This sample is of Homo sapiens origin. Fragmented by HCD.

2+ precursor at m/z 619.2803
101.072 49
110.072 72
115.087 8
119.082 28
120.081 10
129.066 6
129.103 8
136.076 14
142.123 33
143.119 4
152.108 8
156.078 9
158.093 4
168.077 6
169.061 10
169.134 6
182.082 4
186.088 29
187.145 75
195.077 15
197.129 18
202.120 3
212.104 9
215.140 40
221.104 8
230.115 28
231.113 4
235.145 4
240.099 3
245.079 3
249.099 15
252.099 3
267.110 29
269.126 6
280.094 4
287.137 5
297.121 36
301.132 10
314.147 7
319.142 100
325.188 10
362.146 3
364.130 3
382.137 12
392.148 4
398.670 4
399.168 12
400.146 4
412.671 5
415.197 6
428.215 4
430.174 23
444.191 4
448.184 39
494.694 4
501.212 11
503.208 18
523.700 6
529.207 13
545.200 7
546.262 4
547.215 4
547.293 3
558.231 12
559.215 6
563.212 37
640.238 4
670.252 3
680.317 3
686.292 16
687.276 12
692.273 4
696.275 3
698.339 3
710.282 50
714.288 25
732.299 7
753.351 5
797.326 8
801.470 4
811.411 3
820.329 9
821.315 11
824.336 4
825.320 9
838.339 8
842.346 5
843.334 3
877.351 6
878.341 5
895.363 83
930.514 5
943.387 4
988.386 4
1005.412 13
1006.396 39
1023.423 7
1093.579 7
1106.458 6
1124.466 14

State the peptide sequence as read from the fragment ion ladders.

For the precursor at m/z 619.2803 in charge state 2+, the neutral mass is 1236.546 Da.

y series, C-terminal residue first, counted from water plus a proton (19.018):
y1 182.082: +163.064 = Y
y2 319.142: +137.060 = H
y3 448.184: +129.042 = E
y4 563.212: +115.028 = D
y5 710.282: +147.070 = F
y6 838.339: +128.057 = Q
y7 895.363: +57.024 = G
y8 1023.423: +128.060 = Q
y9 1124.466: +101.043 = T
Gap between the last y ion and the whole peptide (MH+): 113.09 = L/I

Match: ITQGQFDEHY, calculated mass 1236.541 Da. The mass differences alone cannot distinguish L from I.

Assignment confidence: 0.99
Fragment assignments:
182.082 y1
319.142 y2
448.184 y3
563.212 y4
710.282 y5
838.339 y6
895.363 y7
1023.423 y8
1124.466 y9
215.140 b2
301.132 y2-H2O
430.174 y3-H2O
545.200 y4-H2O
692.273 y5-H2O
820.329 y6-H2O
821.315 y6-NH3
877.351 y7-H2O
878.341 y7-NH3
1005.412 y8-H2O
1006.396 y8-NH3
503.208 y8-H2O++
1106.458 y9-H2O
197.129 b2-H2O
325.188 b3-H2O
187.145 a2
158.093 internal QG-CO
186.088 internal QG
202.120 internal TQ-CO
212.104 internal TQ-H2O
230.115 internal TQ
245.079 internal DE
249.099 internal EH-H2O
267.110 internal EH
269.126 internal TQG-H2O
287.137 internal TQG
314.147 internal QGQ
382.137 internal DEH
392.148 internal FDE
415.197 internal TQGQ
529.207 internal FDEH
101.072 imm(Q)
110.072 imm(H)
120.081 imm(F)
136.076 imm(Y)